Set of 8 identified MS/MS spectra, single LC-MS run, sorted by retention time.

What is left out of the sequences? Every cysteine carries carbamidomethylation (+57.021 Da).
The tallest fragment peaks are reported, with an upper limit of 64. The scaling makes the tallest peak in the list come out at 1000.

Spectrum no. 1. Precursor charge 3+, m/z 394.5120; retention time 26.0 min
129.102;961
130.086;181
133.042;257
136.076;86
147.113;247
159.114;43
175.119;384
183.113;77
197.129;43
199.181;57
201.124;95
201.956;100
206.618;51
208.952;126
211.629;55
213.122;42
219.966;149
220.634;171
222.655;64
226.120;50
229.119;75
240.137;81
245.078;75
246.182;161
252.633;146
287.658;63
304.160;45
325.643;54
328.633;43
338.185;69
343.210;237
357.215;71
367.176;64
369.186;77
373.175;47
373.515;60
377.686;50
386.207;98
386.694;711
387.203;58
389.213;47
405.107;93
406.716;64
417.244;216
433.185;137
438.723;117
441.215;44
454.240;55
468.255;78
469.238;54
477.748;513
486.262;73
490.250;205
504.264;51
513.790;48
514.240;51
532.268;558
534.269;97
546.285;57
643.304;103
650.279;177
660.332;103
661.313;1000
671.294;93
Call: M(+15.99)REVCDEVK
Probability correct: 0.90
Molecular formula: C46H80N14O18S2
Monoisotopic mass: 1180.5216 Da
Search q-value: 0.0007
Residues the ladder does not order: M1-E3, D6-E7
Ions assigned: y1-H2O = 129.102, y1-NH3 = 130.086, imm. C(cam) = 133.042, y1 = 147.113, y2 = 246.182, y5++ = 325.643, y3-H2O = 357.215, b3-CH4SO = 369.186, b3 = 433.185, b4-CH4SO = 468.255, y4 = 490.250, b4-H2O = 514.240, y5 = 650.279

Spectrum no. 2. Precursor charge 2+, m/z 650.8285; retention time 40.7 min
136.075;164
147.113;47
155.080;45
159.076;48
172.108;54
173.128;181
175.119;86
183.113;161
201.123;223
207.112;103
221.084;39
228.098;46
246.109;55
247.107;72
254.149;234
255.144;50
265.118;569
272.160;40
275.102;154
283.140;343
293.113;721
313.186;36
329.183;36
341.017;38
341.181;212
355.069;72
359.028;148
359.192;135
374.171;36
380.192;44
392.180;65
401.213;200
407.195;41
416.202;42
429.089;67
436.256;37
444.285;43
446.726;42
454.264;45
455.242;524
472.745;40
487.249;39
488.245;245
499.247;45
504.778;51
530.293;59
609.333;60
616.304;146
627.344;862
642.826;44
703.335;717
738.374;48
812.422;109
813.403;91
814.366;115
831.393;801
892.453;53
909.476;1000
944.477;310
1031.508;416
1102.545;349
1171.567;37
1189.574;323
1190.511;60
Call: EYVPGQPPASQK
Probability correct: 0.99
Molecular formula: C58H89N15O19
Monoisotopic mass: 1299.6459 Da
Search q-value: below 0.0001
Residues the ladder does not order: E1-Y2, G5-Q6, P8-Q11
Ions assigned: imm. Y = 136.075, y1 = 147.113, internal PG = 155.080, internal AS = 159.076, internal VPG = 254.149, a2 = 265.118, b2-H2O = 275.102, internal PGQ = 283.140, b2 = 293.113, b3-H2O = 374.171, internal PGQP = 380.192, b3 = 392.180, y9-NH3++ = 446.726, y9++ = 455.242, y10++ = 504.778, y5 = 530.293, y6-H2O = 609.333, y6 = 627.344, y7-NH3 = 738.374, y8 = 812.422, y9-NH3 = 892.453, y9 = 909.476

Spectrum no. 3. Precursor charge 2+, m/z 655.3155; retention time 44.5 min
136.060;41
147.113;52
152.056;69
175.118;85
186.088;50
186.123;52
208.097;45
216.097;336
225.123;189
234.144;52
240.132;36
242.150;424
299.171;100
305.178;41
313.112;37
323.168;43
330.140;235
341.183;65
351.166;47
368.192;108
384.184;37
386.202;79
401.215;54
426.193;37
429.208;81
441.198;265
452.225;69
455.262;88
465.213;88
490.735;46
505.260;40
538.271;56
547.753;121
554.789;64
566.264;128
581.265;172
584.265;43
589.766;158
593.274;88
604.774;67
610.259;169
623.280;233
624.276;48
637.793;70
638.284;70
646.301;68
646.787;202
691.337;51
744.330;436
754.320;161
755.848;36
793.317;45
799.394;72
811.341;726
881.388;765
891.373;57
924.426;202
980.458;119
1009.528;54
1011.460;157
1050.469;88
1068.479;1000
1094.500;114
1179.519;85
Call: LQGSIGMGTCASK
Probability correct: 0.99
Molecular formula: C52H92N16O19S2
Monoisotopic mass: 1308.6166 Da
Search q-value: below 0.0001
Residues the ladder does not order: L1-Q2
Ions assigned: y1 = 147.113, internal QG = 186.088, b2-NH3 = 225.123, y2 = 234.144, b2 = 242.150, b3 = 299.171, y3 = 305.178, b4-H2O = 368.192, b4 = 386.202, y4 = 465.213, y5 = 566.264, y12-H2O++ = 589.766, y6 = 623.280, y7 = 754.320, y8 = 811.341, y9 = 924.426, y10 = 1011.460, y11-H2O = 1050.469, y11 = 1068.479, y12-NH3 = 1179.519

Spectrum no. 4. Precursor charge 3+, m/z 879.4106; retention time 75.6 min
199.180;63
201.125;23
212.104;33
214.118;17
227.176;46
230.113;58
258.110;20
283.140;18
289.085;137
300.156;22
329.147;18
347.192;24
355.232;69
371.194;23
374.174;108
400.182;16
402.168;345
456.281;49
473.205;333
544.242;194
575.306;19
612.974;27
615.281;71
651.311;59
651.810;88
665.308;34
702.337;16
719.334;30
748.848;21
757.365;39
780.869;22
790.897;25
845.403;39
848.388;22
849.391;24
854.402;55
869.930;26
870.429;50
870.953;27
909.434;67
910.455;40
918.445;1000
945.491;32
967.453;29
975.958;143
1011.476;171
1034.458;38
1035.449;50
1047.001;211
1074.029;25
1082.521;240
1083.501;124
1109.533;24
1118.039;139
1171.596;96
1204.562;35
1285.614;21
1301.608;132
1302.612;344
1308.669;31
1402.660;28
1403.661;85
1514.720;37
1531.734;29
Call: (+42.01)-MDLAAAADPGTGSQHPEVRDEVAEK
Probability correct: 0.99
Molecular formula: C109H174N32O42S
Monoisotopic mass: 2635.2184 Da
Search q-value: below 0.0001
Residues the ladder does not order: M1-D2, G10-T11, G12-Q14, P16-E17, V18-D20, E21-V22, A23-K25
Ions assigned: internal AAA = 214.118, internal AAD = 258.110, b2 = 289.085, internal DLA = 300.156, internal AAAD = 329.147, y3 = 347.192, internal DLAA = 371.194, a3 = 374.174, internal PGTGS = 400.182, b3 = 402.168, b4 = 473.205, b5 = 544.242, y5 = 575.306, b6 = 615.281, y14++ = 790.897, y16++ = 869.930, y16++ M+1 = 870.429, y17-H2O++ = 909.434, y17++ = 918.445, y8 = 945.491, y18-NH3++ = 967.453, y18++ = 975.958, y19++ = 1011.476, y20++ = 1047.001, y21++ = 1082.521, y22-NH3++ = 1109.533, y22++ = 1118.039, y10 = 1171.596, y11 = 1308.669
Probable co-eluting peptide: IIQTPGLWESENQNK, 2+, precursor 878.95. Ions: b2 = 227.176, b3 = 355.232, b4 = 456.281, y6 = 719.334, y8 = 1034.458, y10 = 1204.562, y11 = 1301.608, y12 = 1402.660

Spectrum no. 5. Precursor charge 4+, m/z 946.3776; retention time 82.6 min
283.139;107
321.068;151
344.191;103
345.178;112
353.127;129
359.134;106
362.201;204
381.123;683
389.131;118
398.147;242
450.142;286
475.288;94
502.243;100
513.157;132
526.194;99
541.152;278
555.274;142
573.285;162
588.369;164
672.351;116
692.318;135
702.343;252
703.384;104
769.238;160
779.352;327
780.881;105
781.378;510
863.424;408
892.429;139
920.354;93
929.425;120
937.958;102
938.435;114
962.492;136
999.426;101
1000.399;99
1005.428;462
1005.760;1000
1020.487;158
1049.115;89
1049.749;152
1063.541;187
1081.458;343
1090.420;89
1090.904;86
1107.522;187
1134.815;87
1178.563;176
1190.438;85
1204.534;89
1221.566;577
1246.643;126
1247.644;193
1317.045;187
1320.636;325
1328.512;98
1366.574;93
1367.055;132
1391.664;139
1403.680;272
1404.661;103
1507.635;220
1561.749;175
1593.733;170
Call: YGCCPMPNAVCCSDHLHCCPQDTVCDLIQSK
Probability correct: 0.90
Molecular formula: C151H236N46O52S8
Monoisotopic mass: 3781.5002 Da
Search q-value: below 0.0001
Residues the ladder does not order: Y1-C3, P7-A9, C11-C19, P20-Q21, C25-D26, Q29-K31
Ions assigned: internal PNA = 283.139, y3-H2O = 344.191, y3-NH3 = 345.178, a3 = 353.127, y3 = 362.201, b3 = 381.123, internal CPM = 389.131, y4 = 475.288, a4 = 513.157, b4 = 541.152, y5 = 588.369, y12++ = 702.343, b6 = 769.238, y7 = 863.424, y8 = 962.492, y25+++ = 1005.428, y25+++ M+1 = 1005.760, y26+++ = 1049.115, y9 = 1063.541, y27+++ = 1081.458, y28+++ = 1134.815, y10 = 1178.563, b19++ = 1190.438, y21++ = 1317.045, y22++ = 1366.574, y12 = 1403.680, y25++ = 1507.635
Probable co-eluting peptide: SLVDSAVNSQLSSSDLDR, 2+, precursor 946.96. Ions: b6 = 573.285, b7 = 672.351, y6 = 692.318, y7 = 779.352, y8 = 892.429, y9 = 1020.487, y10 = 1107.522, y11 = 1221.566, y12 = 1320.636, y13 = 1391.664, y15 = 1593.733

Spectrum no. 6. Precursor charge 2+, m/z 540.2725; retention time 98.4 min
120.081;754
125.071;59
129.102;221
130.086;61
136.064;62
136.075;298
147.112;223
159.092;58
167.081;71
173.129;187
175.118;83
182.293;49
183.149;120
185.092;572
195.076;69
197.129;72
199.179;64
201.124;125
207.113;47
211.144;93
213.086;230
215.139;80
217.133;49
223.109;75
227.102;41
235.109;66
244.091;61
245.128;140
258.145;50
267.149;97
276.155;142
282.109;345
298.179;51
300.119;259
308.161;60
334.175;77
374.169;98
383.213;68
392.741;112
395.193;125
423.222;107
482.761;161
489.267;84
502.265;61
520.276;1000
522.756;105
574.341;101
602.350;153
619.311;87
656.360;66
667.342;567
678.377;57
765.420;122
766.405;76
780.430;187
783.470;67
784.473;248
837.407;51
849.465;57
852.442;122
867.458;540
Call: DPSLFPFEK
Probability correct: 0.99
Molecular formula: C52H74N10O15
Monoisotopic mass: 1078.5335 Da
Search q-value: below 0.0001
Residues the ladder does not order: none
Ions assigned: imm. F = 120.081, y1-H2O = 129.102, y1-NH3 = 130.086, y1 = 147.112, internal SL-CO = 173.129, a2 = 185.092, b2-H2O = 195.076, internal SL = 201.124, b2 = 213.086, internal FP-CO = 217.133, internal FP = 245.128, y2-H2O = 258.145, y2 = 276.155, b3-H2O = 282.109, b3 = 300.119, y5++ = 334.175, internal PFE = 374.169, b4-H2O = 395.193, y3 = 423.222, y8++ = 482.761, y4-H2O = 502.265, y4 = 520.276, y5 = 667.342, y6 = 780.430, y7 = 867.458

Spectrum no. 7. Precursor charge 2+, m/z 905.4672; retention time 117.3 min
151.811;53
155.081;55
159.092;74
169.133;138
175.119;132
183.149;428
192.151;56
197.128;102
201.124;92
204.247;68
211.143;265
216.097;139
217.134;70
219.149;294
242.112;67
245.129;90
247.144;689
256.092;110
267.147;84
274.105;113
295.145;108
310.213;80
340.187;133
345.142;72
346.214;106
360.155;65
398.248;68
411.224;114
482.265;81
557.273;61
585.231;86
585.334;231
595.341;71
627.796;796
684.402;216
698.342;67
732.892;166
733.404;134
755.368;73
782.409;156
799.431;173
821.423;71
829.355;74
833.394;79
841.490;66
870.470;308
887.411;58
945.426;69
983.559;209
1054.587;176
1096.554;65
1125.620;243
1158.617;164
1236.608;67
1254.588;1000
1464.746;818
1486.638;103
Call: GSEAPLEAALADVPELAR selected as M+1
Probability correct: 0.90
Molecular formula: C78H129N21O28
Monoisotopic mass: 1807.9316 Da
Residues the ladder does not order: G1-E3, P5-E7, P14-A17
Ions assigned: y1 = 175.119, b3-H2O = 256.092, b3 = 274.105, internal PLE = 340.187, b4 = 345.142, internal EAPL = 411.224, y5 = 585.334, internal PLEAAL = 595.341, y6 = 684.402, y14++ = 732.892, b8 = 755.368, y7-NH3 = 782.409, y7 = 799.431, y8 = 870.470, y9 = 983.559, y10 = 1054.587, y11 = 1125.620

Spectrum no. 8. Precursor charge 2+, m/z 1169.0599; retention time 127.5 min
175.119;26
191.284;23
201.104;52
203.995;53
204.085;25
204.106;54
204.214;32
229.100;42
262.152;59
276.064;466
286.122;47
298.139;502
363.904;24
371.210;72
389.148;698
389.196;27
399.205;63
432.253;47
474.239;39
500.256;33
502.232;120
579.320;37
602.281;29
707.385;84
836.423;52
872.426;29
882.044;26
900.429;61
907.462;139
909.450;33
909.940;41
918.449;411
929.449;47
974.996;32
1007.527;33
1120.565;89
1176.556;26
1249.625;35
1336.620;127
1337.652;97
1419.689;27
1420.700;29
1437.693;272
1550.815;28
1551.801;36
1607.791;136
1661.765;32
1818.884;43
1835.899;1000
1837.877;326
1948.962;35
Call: DCLIPMGITSENVAEQFGISR
Probability correct: 0.99
Molecular formula: C99H161N27O34S2
Monoisotopic mass: 2336.1141 Da
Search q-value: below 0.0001
Residues the ladder does not order: D1-C2, P5-M6, G7-I8, T9-S10, N12-V13, G18-I19
Ions assigned: y1 = 175.119, internal PM-CO = 201.104, internal PM = 229.100, y2 = 262.152, b2 = 276.064, internal PMG = 286.122, b3 = 389.148, internal IPMG = 399.205, y4 = 432.253, a4 = 474.239, internal PMGIT = 500.256, b4 = 502.232, y5 = 579.320, y6 = 707.385, y7 = 836.423, b8 = 900.429, y8 = 907.462, y17-H2O++ = 909.450, y17-NH3++ = 909.940, y17++ = 918.449, y18++ = 974.996, y10 = 1120.565, y11 = 1249.625, y13-H2O = 1419.689, y13-H2O M+1 = 1420.700, y13 = 1437.693, y15 = 1607.791, y17-NH3 = 1818.884, y17 = 1835.899, y18 = 1948.962

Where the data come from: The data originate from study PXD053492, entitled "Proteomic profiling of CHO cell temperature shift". The origin of the sample is Cricetulus griseus. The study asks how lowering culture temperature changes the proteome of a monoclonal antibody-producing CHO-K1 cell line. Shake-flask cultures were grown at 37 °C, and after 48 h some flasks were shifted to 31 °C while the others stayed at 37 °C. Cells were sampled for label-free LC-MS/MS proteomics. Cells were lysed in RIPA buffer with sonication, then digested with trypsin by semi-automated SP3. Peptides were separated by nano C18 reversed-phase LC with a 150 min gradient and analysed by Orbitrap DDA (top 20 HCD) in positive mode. Digestion enzyme: trypsin. MS/MS on Orbitrap Eclipse, fragmentation by HCD.